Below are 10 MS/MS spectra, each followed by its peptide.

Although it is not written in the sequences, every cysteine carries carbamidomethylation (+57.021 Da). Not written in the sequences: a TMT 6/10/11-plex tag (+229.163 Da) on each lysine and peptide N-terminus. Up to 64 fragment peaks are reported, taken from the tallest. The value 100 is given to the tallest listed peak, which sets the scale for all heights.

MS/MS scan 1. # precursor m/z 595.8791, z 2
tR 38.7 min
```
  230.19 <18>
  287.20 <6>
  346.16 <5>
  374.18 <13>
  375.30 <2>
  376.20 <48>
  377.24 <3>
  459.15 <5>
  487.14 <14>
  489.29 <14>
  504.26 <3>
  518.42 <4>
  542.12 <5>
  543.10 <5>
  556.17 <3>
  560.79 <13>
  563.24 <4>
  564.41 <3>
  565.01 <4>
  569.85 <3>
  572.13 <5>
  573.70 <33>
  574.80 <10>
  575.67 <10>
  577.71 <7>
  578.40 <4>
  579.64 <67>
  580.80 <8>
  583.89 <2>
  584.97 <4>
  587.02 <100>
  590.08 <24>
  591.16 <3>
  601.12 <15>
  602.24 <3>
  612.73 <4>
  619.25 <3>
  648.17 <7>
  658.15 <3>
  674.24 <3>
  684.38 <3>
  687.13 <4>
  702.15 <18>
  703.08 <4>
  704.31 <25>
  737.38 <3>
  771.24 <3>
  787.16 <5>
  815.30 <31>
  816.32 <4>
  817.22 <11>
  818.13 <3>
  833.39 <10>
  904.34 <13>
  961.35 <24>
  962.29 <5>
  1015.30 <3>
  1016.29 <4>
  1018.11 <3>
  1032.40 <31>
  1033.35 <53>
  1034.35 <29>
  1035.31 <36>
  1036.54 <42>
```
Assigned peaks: 287.20 b1+; 346.16 a2+; 374.18 b2+; 375.30 b2+ isotope; 376.20 y1+; 377.24 y1+ isotope; 459.15 a3+; 487.14 b3+; 489.29 y2+; 572.13 y3-H2O+; 587.02 parent-H2O++; 590.08 y3+; 591.16 y3+ isotope; 601.12 b4+; 602.24 b4+ isotope; 674.24 a5+; 702.15 b5+; 703.08 b5+ isotope; 704.31 y4+; 815.30 b6+; 816.32 b6+ isotope; 817.22 y5+; 818.13 y5+ isotope; 904.34 y6+
ID: GSLNTLK
Assignment confidence: 99%
Protein's organism: Mus musculus; Observed mass: 1189.744 Da

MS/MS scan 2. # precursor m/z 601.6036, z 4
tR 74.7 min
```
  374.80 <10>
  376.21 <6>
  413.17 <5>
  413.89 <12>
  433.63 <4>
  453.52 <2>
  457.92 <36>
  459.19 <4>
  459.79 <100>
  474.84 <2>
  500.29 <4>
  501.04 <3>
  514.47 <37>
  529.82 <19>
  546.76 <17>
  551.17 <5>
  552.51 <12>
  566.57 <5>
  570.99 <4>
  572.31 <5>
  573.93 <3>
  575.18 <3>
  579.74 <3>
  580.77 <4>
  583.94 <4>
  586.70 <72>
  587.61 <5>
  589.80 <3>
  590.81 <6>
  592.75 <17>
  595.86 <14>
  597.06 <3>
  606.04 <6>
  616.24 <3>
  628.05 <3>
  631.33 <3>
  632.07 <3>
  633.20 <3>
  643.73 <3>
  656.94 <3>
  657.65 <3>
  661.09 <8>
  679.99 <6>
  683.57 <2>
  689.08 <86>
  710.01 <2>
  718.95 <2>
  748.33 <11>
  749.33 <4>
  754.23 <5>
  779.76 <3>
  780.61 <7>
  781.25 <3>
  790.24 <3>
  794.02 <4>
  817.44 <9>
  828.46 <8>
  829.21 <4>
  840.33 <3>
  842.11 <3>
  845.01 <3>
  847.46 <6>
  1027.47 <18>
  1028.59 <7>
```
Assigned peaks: 374.80 y4++; 376.21 y1+; 457.92 b6++; 459.79 y8+++; 514.47 b7++; 529.82 y10+++; 689.08 y8++; 748.33 y4+; 749.33 y4+ isotope; 817.44 b5+; 1027.47 b7+; 1028.59 b7+ isotope
ID: VLEMDPLPSSKPFQK
Assignment confidence: 90%
Protein's organism: Mus musculus; Observed mass: 2402.385 Da

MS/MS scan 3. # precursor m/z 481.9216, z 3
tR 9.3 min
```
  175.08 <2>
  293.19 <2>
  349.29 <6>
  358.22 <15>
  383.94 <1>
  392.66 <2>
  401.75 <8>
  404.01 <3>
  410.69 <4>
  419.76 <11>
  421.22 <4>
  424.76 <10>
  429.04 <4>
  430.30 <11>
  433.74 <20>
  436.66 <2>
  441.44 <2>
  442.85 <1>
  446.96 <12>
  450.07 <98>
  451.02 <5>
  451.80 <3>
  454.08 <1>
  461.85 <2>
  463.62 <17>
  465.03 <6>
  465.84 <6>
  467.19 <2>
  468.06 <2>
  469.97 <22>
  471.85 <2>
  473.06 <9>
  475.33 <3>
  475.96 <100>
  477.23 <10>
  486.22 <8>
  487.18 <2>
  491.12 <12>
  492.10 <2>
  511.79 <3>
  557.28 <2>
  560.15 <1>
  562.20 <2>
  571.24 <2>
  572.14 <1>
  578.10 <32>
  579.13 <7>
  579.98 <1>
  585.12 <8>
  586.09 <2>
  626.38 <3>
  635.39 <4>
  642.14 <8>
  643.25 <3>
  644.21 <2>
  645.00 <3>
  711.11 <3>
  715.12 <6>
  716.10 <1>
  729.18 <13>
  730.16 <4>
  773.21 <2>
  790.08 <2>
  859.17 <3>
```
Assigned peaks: 175.08 y1+; 358.22 y6++; 401.75 y7++; 404.01 y3+; 424.76 b8-H2O++; 429.04 b3+; 430.30 y8++; 433.74 b8++; 473.06 y4-H2O+; 475.96 parent-H2O+++; 477.23 b9++; 486.22 b4+; 487.18 b4+ isotope; 491.12 y4+; 492.10 y4+ isotope; 578.10 y5+; 579.13 y5+ isotope; 585.12 b5+; 586.09 b5+ isotope; 642.14 b6+; 643.25 b6+ isotope; 715.12 y6+; 716.10 y6+ isotope; 729.18 b7+; 730.16 b7+ isotope; 859.17 y8+
ID: AGAGVGSHSSTQR
Assignment confidence: 99%
Observed mass: 1442.743 Da

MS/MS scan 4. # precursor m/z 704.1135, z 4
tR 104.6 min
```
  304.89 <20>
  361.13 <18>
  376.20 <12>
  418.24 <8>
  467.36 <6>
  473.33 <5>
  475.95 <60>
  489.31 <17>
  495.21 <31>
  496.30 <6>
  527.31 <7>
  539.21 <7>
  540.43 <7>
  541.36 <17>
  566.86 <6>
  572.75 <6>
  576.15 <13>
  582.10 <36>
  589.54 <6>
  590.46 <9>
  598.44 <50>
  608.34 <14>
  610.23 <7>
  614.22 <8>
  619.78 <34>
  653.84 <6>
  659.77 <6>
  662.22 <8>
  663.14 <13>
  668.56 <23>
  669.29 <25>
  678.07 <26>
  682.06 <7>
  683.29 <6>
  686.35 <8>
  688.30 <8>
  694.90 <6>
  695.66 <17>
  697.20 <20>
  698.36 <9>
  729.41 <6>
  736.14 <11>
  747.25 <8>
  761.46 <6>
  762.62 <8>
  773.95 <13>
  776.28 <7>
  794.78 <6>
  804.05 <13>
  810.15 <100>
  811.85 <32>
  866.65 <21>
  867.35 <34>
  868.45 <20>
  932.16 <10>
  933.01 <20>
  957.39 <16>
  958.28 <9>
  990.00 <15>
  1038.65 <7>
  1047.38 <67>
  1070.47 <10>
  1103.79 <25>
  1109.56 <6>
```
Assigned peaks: 304.89 b3++; 361.13 b4++; 376.20 y3+; 418.24 b5++; 475.95 b6++; 495.21 b2+; 496.30 b2+ isotope; 539.21 y4+; 541.36 b7++; 582.10 b13+++; 598.44 b8++; 608.34 b3+; 610.23 y5+; 619.78 b14+++; 697.20 y6+; 698.36 y6+ isotope; 736.14 y19+++; 747.25 b11++; 761.46 y13++; 773.95 y20+++; 804.05 b12++; 810.15 y14++; 867.35 y15++; 957.39 y8+; 958.28 y8+ isotope; 990.00 y17++; 1047.38 y18++; 1070.47 y9+; 1103.79 y19++
ID: QHILNDMNPSNLHLFISAYNSR
Assignment confidence: 99%
Protein's organism: Mus musculus; Observed mass: 2812.425 Da

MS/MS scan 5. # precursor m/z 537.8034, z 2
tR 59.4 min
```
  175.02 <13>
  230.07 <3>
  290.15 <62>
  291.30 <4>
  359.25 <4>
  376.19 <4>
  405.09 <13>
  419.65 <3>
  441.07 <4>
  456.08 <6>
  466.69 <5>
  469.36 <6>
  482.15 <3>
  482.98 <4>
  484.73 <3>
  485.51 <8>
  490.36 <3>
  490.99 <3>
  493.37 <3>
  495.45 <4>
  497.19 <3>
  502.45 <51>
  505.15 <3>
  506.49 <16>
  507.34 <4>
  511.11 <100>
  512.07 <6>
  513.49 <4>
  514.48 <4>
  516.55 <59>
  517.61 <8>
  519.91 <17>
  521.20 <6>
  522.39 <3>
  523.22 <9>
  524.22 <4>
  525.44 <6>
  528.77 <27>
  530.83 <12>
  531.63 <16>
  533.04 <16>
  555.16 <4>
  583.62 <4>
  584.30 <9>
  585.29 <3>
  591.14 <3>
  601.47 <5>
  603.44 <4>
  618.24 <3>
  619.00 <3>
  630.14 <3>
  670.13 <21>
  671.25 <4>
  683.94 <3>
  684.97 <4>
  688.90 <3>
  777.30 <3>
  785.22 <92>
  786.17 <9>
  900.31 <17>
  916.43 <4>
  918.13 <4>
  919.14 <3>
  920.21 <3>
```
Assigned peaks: 175.02 y1+; 290.15 y2+; 405.09 y3+; 456.08 b2+; 519.91 y4+; 528.77 parent-H2O++; 555.16 b3+; 670.13 b4+; 671.25 b4+ isotope; 785.22 b5+; 786.17 b5+ isotope; 900.31 b6+
ID: LLVDDDR
Assignment confidence: 95%
Protein's organism: Mus musculus; Observed mass: 1073.592 Da

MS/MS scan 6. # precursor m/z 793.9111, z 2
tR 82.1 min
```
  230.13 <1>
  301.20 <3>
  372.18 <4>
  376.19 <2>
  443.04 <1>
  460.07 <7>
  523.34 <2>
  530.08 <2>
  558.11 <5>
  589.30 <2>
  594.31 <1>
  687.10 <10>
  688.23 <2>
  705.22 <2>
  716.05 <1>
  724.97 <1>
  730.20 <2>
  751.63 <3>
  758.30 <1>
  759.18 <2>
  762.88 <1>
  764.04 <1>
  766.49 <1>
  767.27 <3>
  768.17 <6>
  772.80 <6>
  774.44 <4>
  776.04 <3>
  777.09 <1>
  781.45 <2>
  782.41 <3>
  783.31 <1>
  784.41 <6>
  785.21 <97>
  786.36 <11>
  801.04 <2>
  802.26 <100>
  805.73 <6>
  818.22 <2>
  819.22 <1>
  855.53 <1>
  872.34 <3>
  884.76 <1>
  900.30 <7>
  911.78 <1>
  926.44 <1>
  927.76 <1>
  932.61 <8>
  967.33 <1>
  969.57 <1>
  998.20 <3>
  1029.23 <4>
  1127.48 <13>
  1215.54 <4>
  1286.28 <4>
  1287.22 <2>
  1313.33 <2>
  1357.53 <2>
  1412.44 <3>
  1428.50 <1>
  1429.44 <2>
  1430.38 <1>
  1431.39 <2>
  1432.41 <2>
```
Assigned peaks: 301.20 b1+; 372.18 b2+; 460.07 y3+; 558.11 b3+; 687.10 b4+; 767.27 y6-H2O+; 768.17 y6-NH3+; 785.21 y6+; 786.36 y6+ isotope; 802.26 b5+; 900.30 y7+; 998.20 b7+; 1029.23 y8+; 1127.48 b8+; 1215.54 y9+; 1286.28 y10+; 1287.22 y10+ isotope; 1313.33 b9+; 1412.44 b10+
ID: AAWEDPVEWVR
Assignment confidence: 99%
Protein's organism: Mus musculus; Observed mass: 1585.808 Da

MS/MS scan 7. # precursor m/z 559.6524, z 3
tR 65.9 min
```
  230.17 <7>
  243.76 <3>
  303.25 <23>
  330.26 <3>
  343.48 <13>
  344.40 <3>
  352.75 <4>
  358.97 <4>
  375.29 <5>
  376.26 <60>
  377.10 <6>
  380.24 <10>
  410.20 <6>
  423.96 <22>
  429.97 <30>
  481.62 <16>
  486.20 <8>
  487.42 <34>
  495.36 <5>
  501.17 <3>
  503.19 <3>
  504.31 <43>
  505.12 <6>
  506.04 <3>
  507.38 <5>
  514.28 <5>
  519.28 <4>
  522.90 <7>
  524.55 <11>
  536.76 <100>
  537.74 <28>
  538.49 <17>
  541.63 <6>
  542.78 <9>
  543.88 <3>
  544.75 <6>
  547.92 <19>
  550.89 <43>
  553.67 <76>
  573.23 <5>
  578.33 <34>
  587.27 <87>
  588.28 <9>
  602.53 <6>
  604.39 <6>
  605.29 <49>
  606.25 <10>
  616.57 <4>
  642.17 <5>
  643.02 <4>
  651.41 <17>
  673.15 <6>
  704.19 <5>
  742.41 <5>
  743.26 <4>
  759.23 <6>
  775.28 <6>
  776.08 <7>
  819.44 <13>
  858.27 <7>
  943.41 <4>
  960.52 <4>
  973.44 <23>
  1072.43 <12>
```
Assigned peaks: 303.25 y3++; 352.75 y4++; 376.26 y1+; 377.10 y1+ isotope; 380.24 b4++; 410.20 y5++; 429.97 b5++; 487.42 b6++; 503.19 b2+; 504.31 y2+; 505.12 y2+ isotope; 536.76 b7++; 553.67 parent-H2O+++; 578.33 b8-H2O++; 587.27 b8++; 605.29 y3+; 606.25 y3+ isotope; 651.41 b9++; 742.41 b4-NH3+; 819.44 y5+; 973.44 b6+; 1072.43 b7+
ID: LCQQVDVTQK
Assignment confidence: 99%
Protein's organism: Mus musculus; Observed mass: 1675.935 Da

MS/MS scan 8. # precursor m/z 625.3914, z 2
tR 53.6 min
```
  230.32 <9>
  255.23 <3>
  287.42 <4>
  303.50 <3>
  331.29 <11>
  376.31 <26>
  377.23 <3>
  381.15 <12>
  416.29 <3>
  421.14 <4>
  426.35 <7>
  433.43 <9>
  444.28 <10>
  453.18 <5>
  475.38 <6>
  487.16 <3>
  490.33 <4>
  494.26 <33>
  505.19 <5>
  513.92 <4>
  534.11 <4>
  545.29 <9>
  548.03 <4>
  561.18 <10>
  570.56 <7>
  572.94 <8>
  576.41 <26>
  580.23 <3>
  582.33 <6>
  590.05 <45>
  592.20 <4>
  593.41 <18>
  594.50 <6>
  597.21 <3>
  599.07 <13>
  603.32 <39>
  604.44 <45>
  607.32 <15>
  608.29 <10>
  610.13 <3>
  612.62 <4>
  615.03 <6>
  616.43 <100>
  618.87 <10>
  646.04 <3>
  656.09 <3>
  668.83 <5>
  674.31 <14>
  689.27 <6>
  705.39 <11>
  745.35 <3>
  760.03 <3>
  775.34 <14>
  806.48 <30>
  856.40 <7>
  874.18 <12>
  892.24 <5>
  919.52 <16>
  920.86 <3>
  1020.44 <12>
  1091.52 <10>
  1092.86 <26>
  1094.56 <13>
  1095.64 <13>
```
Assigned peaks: 331.29 b1+; 376.31 y1+; 377.23 y1+ isotope; 416.29 a2+; 426.35 b2-H2O+; 444.28 b2+; 475.38 y2+; 545.29 b3+; 576.41 y3+; 616.43 parent-H2O++; 674.31 b4+; 705.39 y4+; 775.34 b5+; 806.48 y5+; 856.40 b6-H2O+; 919.52 y6+
ID: TITETVK
Assignment confidence: 99%
Protein's organism: Mus musculus; Observed mass: 1248.768 Da

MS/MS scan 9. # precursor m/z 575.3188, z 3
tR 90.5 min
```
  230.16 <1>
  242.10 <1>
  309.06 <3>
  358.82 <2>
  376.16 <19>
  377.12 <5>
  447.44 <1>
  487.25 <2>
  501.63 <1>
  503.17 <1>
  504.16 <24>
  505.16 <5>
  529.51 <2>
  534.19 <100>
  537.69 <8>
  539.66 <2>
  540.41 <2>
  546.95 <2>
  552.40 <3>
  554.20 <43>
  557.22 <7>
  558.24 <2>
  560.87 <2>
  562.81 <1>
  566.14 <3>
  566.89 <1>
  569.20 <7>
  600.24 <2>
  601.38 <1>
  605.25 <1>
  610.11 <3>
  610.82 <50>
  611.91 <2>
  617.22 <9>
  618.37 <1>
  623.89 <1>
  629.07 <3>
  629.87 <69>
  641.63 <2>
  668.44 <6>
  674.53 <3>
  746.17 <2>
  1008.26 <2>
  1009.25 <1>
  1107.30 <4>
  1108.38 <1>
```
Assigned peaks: 309.06 y3++; 376.16 y1+; 377.12 y1+ isotope; 504.16 y2+; 505.16 y2+ isotope; 554.20 b8++; 569.20 parent-H2O+++; 600.24 y3-NH3+; 601.38 y3-NH3+ isotope; 610.82 b9++; 617.22 y3+; 618.37 y3+ isotope; 746.17 b5+; 1008.26 b7+; 1009.25 b7+ isotope; 1107.30 b8+; 1108.38 b8+ isotope
ID: DASGWFDVLQK
Assignment confidence: 90%
Protein's organism: Mus musculus; Observed mass: 1722.935 Da

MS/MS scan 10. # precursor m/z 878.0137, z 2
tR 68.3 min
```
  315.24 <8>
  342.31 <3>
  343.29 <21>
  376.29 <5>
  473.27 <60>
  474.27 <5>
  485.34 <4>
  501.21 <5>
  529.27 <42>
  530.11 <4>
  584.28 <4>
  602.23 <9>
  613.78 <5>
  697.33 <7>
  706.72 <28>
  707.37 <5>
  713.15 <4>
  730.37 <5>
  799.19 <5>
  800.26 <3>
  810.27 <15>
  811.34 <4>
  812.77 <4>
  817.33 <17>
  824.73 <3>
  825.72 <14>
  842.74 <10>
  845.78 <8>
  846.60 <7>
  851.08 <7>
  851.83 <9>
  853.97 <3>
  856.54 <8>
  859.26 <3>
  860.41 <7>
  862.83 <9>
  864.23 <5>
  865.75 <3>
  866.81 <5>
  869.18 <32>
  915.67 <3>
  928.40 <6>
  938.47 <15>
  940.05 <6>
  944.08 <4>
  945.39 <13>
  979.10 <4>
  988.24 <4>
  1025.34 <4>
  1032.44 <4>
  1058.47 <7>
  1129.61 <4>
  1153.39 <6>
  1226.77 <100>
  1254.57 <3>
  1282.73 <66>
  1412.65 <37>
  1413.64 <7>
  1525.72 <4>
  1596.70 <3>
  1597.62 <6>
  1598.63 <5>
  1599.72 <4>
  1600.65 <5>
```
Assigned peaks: 315.24 a1+; 343.29 b1+; 376.29 y1+; 473.27 y2+; 474.27 y2+ isotope; 501.21 a2+; 529.27 b2+; 530.11 b2+ isotope; 584.28 y3-H2O+; 602.23 y3+; 613.78 y9++; 697.33 b4+; 706.72 y10++; 730.37 y4+; 810.27 b5+; 811.34 b5+ isotope; 817.33 y5+; 869.18 parent-H2O++; 928.40 y6-NH3+; 938.47 b6+; 945.39 y6+; 1058.47 y7+; 1129.61 y8+; 1226.77 y9+; 1254.57 a9+; 1282.73 b9+; 1412.65 y10+; 1413.64 y10+ isotope
ID: IWPALQSQEPK
Assignment confidence: 99%
Protein's organism: Mus musculus; Observed mass: 1754.013 Da

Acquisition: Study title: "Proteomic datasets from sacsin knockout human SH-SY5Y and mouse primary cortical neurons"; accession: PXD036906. Derived from Mus musculus. Protein digestion was performed with trypsin. The peptide ions were fragmented by CID. Fragment tolerance: 0.5 m/z.